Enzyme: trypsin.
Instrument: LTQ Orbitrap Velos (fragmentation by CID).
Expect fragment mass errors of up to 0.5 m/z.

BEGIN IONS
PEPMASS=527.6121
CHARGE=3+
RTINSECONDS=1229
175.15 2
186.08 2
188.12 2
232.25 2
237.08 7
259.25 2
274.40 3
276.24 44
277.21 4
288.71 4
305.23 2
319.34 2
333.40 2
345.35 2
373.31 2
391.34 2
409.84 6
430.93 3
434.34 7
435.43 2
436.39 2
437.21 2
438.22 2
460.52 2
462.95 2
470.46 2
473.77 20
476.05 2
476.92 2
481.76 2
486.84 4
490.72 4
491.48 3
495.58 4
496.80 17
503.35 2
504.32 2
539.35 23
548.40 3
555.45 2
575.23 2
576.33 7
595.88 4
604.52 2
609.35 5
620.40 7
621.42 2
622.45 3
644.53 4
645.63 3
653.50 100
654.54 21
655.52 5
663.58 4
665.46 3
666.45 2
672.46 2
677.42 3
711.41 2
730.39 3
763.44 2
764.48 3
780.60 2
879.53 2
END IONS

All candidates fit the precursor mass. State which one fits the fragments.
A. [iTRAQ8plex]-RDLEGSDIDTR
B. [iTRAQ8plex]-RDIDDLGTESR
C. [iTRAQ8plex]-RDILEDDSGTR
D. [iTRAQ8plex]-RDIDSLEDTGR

Best fit: A
Totals of matched b and y ions: 15 for A, 8 for B, 8 for C and 7 for D.

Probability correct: 99%
Fragment matches: 276.24 (y2), 503.35 (y9++), 539.35 (b7++), 548.40 (a2), 576.33 (b2), 595.88 (b8++), 653.50 (b9++), 763.44 (y7)